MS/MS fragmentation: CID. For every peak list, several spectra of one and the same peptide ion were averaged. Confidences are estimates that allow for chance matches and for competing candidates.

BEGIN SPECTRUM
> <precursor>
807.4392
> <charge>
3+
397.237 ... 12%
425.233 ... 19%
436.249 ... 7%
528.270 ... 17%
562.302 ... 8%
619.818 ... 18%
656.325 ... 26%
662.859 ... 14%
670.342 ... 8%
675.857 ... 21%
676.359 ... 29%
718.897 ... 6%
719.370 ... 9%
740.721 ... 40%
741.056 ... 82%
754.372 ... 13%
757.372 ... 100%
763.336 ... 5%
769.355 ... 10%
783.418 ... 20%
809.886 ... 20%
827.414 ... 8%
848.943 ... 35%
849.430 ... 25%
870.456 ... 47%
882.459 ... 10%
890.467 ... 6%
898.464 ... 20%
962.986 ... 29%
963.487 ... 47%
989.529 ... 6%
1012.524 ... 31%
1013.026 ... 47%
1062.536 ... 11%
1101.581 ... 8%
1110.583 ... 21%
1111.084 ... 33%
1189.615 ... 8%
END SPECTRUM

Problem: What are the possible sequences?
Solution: SLPVVEVGGDKIENIITQSSVVH (confidence 99%)

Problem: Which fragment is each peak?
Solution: y5 (528.270) | y6 (656.325) | y7 (757.372) | y8 (870.456) | y16++ (848.943) | y17++ (898.464) | y18++ (962.986) | y19++ (1012.524) | y21++ (1110.583) | y21+++ (740.721) | b4 (397.237) | b14++ (719.370) | y21-H2O++ (1101.581) | int(PVVE) (425.233) | y21+++ isotope (741.056) | y16++ isotope (849.430) | y18++ isotope (963.487) | y19++ isotope (1013.026) | y21++ isotope (1111.084)